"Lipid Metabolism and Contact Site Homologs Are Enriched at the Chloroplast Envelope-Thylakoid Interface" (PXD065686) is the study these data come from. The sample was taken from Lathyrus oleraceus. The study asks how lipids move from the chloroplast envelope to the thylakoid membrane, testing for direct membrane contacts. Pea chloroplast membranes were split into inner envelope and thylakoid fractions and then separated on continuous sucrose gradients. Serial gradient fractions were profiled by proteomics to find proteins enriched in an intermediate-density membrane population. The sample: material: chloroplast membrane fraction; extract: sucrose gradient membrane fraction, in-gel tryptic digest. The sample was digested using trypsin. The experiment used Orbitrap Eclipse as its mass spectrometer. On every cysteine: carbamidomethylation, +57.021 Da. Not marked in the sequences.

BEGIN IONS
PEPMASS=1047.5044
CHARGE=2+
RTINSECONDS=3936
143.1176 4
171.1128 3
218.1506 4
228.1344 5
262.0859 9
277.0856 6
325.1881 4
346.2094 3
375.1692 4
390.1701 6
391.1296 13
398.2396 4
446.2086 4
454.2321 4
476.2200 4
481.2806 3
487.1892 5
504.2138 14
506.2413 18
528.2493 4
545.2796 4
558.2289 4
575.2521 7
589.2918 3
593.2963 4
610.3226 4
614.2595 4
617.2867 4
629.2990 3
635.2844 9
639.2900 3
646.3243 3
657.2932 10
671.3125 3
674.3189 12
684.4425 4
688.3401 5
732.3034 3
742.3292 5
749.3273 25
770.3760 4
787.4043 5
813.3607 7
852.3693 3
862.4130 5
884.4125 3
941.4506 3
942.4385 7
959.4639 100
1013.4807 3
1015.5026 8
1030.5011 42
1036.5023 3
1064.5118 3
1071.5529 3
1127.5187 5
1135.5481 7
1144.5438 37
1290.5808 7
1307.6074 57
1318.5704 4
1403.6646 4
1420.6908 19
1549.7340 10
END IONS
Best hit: VALNM(+15.99)EIYNAPINECQAK
Reliability: 0.99
Alternatives: none close
Mods: oxidation on M5; Precursor mass error: +1.0 ppm; Matched intensity: 88%; Backbone bonds with an ion: 14 of 17; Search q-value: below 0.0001; Protein's organism: Pisum sativum
Fragment assignments:
y2: 218.1506
y3: 346.2094
y4: 506.2413
y5: 635.2844
y6: 749.3273
y7: 862.4130
y8: 959.4639
y9: 1030.5011
y10: 1144.5438
y11: 1307.6074
y12: 1420.6908
y13: 1549.7340
b2: 171.1128
b4: 398.2396
b5: 545.2796
b6: 674.3189
b7: 787.4043
b9: 1064.5118
b10: 1135.5481
y6-NH3: 732.3034
y8-H2O: 941.4506
y8-NH3: 942.4385
y9-NH3: 1013.4807
y10-NH3: 1127.5187
y11-NH3: 1290.5808
y12-NH3: 1403.6646
b5-CH4SO: 481.2806
b5-NH3: 528.2493
b6-CH4SO: 610.3226
b6-NH3: 657.2932
b7-NH3: 770.3760
b10-CH4SO: 1071.5529
a2: 143.1176
a6: 646.3243
parent-CH4SO^2+: 1015.5026
internal LN: 228.1344
internal NM(+15.99): 262.0859
internal M(+15.99)E: 277.0856
internal PIN: 325.1881
internal LNM(+15.99): 375.1692
internal M(+15.99)EI: 390.1701
internal NM(+15.99)E: 391.1296
internal ALNM(+15.99): 446.2086
internal PINE: 454.2321
internal LNM(+15.99)E: 504.2138
internal PINEC: 614.2595